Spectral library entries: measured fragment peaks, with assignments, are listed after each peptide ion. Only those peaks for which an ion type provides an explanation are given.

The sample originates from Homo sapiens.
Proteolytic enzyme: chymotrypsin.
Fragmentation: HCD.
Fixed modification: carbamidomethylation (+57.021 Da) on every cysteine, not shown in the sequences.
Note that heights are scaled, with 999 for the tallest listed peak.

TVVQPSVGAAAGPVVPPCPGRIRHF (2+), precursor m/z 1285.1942
173.129: 50 a2
201.124: 83 b2
228.135: 73 int. VQ
300.193: 70 b3
428.251: 56 b4
572.332: 44 y4
711.404: 45 b7
794.931: 71 y14++
830.450: 42 y15++
839.462: 41 b9
865.480: 47 y7-NH3
882.507: 70 y7
892.486: 50 b10-H2O
929.999: 71 y18++
979.531: 43 y19++
981.537: 66 b11
1038.561: 73 b12
1063.062: 98 y21-NH3++
1063.563: 142 y21-NH3++ iso1
1071.574: 295 y21++
1118.580: 47 b13-NH3
1127.094: 55 y22-NH3++
1134.127: 333 b23++
1135.603: 95 b13
1185.141: 67 y23++
1194.146: 58 b24-NH3++
1202.656: 863 b24++
1219.617: 626 y10-NH3
1234.676: 87 b14
1236.643: 306 y10
1276.190: 242 p-H2O++
1276.688: 999 p-NH3++
1318.690: 44 y11-NH3
1333.749: 188 b15
1514.807: 53 y13-NH3
1531.835: 43 y13
1571.826: 104 y14-NH3
1588.854: 42 y14
1642.860: 46 y15-NH3
1841.958: 52 b20
Posterior probability: 99%